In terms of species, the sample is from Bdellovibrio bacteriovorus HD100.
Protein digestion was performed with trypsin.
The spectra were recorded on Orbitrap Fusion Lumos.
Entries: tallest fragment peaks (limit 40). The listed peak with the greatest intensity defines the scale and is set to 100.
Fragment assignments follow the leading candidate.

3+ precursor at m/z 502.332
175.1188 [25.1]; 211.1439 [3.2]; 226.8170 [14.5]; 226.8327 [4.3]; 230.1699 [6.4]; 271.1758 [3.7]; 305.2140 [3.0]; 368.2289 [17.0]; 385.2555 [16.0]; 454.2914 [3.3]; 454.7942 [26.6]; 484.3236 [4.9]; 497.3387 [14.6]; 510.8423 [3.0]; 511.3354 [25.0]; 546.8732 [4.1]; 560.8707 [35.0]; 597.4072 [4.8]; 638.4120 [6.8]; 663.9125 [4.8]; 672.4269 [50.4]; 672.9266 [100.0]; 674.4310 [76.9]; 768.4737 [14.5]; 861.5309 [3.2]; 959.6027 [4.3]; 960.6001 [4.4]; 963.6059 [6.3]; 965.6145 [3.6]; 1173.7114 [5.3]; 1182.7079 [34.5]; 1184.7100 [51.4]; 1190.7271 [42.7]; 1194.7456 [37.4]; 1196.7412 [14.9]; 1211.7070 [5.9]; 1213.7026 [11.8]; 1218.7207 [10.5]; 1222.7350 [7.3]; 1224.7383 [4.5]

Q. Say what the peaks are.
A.
175.1188,y1 +R
385.2555,y3 +PL
484.3236,y4 +V
597.4072,y5 +I
768.4737,y7 +GN
454.7942,b3^2 +(+304.21)-K(+304.21)GN
511.3354,b4^2 +I
560.8707,b5^2 +V
271.1758,y2-NH3
368.2289,y3-NH3
305.2140,whole tag

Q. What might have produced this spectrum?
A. (+304.21)-K(+304.21)GNIVPLR
Match probability: 99%
Not ruled out: none in contention

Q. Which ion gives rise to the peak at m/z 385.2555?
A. It is y3 at m/z 385.2555: the last 3 residues (PLR), charge 1+.